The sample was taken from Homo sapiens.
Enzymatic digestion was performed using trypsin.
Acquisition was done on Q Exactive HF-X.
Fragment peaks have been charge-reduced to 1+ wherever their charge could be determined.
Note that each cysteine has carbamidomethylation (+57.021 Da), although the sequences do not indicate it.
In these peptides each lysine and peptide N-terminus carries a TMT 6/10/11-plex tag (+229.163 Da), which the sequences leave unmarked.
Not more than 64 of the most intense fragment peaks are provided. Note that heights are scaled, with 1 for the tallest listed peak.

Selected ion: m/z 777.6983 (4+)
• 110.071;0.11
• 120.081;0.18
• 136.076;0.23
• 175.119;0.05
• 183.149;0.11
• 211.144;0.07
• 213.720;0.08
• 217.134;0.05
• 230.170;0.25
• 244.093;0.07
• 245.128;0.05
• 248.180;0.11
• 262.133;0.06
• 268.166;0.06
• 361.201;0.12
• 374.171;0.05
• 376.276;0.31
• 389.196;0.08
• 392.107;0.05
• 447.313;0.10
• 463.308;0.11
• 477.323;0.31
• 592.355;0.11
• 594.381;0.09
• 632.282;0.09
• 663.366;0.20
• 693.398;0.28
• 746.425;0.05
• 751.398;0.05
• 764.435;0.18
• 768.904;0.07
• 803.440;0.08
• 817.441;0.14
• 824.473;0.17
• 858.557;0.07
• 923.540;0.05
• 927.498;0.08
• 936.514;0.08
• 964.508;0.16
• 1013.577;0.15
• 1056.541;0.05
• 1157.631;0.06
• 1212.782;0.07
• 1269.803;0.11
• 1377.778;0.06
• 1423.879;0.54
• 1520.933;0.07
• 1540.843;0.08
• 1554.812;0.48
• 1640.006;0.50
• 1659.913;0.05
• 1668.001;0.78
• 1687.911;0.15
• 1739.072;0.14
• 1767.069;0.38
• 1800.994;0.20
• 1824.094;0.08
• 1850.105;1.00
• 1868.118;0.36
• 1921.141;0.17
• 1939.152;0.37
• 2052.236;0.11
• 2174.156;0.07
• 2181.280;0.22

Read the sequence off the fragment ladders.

A precursor at m/z 777.6983 with charge 4+ means a neutral mass of 3106.764 Da.

y ladder, starting at 19.018 for water plus a proton, read from the C-terminus:
y1 376.276: +357.258 = K(+229.16)
y2 477.323: +101.047 = T
y3 592.355: +115.032 = D
y4 693.398: +101.043 = T
y5 764.435: +71.037 = A
y6 927.498: +163.063 = Y
y7 1056.541: +129.043 = E
Difference between MH+ and the last y ion: 2051.23 = an unassigned stretch

b ladder, read from the N-terminal end, beginning with a proton (1.007):
b 858.557: +857.550 = an unassigned stretch
b 1212.782: +354.225 = an unassigned stretch
b 1269.803: +57.021 = G
b 1423.879: +154.076 = a gap consistent with G + P
b 1520.933: +97.054 = P
b 1668.001: +147.068 = F
b 1767.069: +99.068 = V
b 1868.118: +101.049 = T
b 1939.152: +71.034 = A
b 2052.236: +113.084 = L/I
b 2181.280: +129.044 = E

What the steps support is [857.550 Da][354.225 Da]G[154.076 Da]PFVTALEYATDTK; they leave the rest open. Mass does not tell L from I, so L stands for either.

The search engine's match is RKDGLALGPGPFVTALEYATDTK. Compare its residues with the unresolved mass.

857.550 Da is (+229.16)-RK(+229.16)D, whose residues add up to 857.549.
354.225 Da is GLAL, whose residues add up to 354.227.
154.076 Da is PG, whose residues add up to 154.074.
The peptide's calculated mass is 3106.764 Da.

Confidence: near certain
Annotation: 1850.11 (b(14)-H2O), 1668.00 (b(12)), 1423.88 (b(10)), 1640.01 (a(12)), 1767.07 (b(13)), 1939.15 (b(15)), 1868.12 (b(14)), 477.32 (y(2)), 376.28 (y(1)), 693.40 (y(4)), 230.17 (cleaved tag), 136.08 (imm(Y)), 2181.28 (b(17)), 120.08 (imm(F)), 764.44 (y(5)), 1921.14 (b(15)-H2O), 1739.07 (a(13)), 2052.24 (b(16)), 1269.80 (b(8)), 592.36 (y(3)), 927.50 (y(6)), 1520.93 (b(11)), 858.56 (b(3)), 1212.78 (b(7)), 268.17 (internal-LGP), 746.43 (y(5)-H2O), 245.13 (internal-PF), 1056.54 (y(7)), 217.13 (internal-PF-CO)